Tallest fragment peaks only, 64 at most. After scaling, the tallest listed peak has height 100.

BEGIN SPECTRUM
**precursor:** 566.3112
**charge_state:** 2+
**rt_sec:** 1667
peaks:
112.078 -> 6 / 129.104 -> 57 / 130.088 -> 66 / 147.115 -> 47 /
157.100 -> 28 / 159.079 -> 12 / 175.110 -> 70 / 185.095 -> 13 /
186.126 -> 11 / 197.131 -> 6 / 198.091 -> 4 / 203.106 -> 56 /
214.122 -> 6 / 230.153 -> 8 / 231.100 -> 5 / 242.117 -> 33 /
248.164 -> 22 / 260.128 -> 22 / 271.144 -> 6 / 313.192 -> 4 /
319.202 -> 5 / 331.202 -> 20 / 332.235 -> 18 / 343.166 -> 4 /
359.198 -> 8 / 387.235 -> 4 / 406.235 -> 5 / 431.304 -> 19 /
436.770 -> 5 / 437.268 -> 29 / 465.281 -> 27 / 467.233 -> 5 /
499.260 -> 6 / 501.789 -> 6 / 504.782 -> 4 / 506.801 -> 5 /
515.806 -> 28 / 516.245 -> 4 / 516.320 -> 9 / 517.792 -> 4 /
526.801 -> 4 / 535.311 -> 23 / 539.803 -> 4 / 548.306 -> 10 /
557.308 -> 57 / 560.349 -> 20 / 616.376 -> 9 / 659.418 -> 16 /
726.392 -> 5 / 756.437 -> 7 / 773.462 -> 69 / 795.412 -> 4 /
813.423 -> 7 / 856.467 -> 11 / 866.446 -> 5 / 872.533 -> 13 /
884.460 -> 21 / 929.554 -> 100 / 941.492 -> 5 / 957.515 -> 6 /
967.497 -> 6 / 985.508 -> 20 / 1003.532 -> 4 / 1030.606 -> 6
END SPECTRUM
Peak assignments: y1 (147.115) | y2 (248.164) | y3 (319.202) | y4 (406.235) | y6 (616.376) | y8^2 (437.268) | y9^2 (501.789) | b4 (516.245) | b6 (726.392) | b7 (813.423) | b8 (884.460) | b9 (985.508) | y1-18 (129.104) | y1-17 (130.088) | y2-18 (230.153) | b7-18 (795.412) | b8-18 (866.446) | b9-18 (967.497) | a2 (231.100) | a8 (856.467) | a9 (957.515) | precursor-18^2 (557.308) | int(SAT-18) (242.117) | int(SAT) (260.128)
Proposed peptide: EETRPLSATK [very strong]
Elemental formula: C47H82N14O18
Mass error: +13.0 ppm
Intensity explained: 41%
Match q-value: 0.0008
Species: Brochothrix thermosphacta
Termini: one end was not made by the enzyme

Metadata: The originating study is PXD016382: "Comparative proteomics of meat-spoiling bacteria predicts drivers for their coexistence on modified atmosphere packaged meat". Sample details: material: bacterial cells; medium: meat simulation medium; time: exponential growth phase. Enzyme used for proteolysis: trypsin. Instrument used: Q Exactive HF-X. Fragmentation used: HCD.